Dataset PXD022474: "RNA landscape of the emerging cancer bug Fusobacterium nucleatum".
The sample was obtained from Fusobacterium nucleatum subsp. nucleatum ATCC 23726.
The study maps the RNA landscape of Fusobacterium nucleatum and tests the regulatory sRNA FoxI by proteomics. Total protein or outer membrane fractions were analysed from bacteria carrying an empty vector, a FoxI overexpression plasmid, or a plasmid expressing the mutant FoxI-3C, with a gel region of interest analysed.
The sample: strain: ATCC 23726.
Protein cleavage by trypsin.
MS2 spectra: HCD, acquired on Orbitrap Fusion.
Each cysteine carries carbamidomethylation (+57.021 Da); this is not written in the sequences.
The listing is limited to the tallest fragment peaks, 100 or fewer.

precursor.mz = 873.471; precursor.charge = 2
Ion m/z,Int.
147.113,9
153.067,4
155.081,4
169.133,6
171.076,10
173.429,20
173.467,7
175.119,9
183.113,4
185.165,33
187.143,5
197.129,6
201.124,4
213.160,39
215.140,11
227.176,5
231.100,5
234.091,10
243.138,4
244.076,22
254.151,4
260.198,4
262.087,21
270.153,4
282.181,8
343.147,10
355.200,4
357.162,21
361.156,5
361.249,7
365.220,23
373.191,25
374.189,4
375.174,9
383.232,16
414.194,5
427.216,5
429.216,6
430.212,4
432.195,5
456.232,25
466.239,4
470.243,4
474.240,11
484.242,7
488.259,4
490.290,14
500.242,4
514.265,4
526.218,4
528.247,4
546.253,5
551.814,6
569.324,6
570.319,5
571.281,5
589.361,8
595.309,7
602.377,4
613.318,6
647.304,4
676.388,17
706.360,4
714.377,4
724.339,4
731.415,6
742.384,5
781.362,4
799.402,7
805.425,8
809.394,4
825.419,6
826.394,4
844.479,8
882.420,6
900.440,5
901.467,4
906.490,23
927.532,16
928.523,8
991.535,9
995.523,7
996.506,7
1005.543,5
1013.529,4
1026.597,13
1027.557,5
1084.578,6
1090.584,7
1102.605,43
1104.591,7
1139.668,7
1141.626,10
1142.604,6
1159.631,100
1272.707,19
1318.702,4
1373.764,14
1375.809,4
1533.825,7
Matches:
1) IVCTIGPVTESVETLK, 99%
Elemental formula: C76H132N18O26S | Bonds covered: 14 of 15 | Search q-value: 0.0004 | Protein: Pyruvate kinase (pyk, D5RFQ4) | Taxon: Fusobacterium nucleatum | Neutral mass: 1744.927 Da | Residues whose order the peaks leave open: I1-V2
Matched peaks: 147.113 [y1], 155.081 [internal-GP], 169.133 [internal-PV-28], 183.113 [internal-VT-18], 185.165 [a2], 197.129 [internal-PV], 201.124 [internal-VT], 213.160 [b2], 215.140 [internal-TI], 231.100 [internal-TE], 234.091 [internal-CT-28], 244.076 [internal-CT-18], 254.151 [internal-GPV], 260.198 [y2], 262.087 [internal-CT], 343.147 [internal-VCT-18], 355.200 [internal-GPVT], 357.162 [internal-CTI-18], 361.156 [internal-VCT], 361.249 [y3], 373.191 [b3], 375.174 [internal-CTI], 432.195 [internal-CTIG], 456.232 [b4-18], 474.240 [b4], 490.290 [y4], 589.361 [y5], 613.318 [internal-PVTESV], 676.388 [y6], 805.425 [y7], 906.490 [y8], 1005.543 [y9], 1084.578 [y10-18], 1102.605 [y10], 1141.626 [y11-18], 1142.604 [y11-17], 1159.631 [y11], 1272.707 [y12], 1373.764 [y13]